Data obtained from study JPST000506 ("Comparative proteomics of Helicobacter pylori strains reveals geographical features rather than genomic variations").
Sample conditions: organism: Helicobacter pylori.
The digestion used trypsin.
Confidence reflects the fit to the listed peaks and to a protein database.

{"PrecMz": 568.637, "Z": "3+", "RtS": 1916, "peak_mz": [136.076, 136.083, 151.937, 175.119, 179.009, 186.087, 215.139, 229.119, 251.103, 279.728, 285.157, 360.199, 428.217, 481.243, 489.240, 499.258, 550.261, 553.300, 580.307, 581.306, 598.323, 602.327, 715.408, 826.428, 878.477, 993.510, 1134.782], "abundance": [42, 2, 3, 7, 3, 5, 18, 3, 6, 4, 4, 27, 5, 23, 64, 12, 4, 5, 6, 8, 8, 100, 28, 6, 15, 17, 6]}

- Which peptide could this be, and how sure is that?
  ELANAVIDYLLENAR, probability 0.99

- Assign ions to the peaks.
  136.076: imm Y; 175.119: y1; 186.087: internal AN; 215.139: a2; 229.119: internal ID; 285.157: internal NAV; 360.199: y3; 428.217: b4; 481.243: b5-H2O; 489.240: y4; 499.258: b5; 580.307: b6-H2O; 598.323: b6; 602.327: y5; 715.408: y6; 826.428: b8; 878.477: y7; 993.510: y8

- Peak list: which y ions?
  y1, y3, y4, y5, y6, y7 and y8.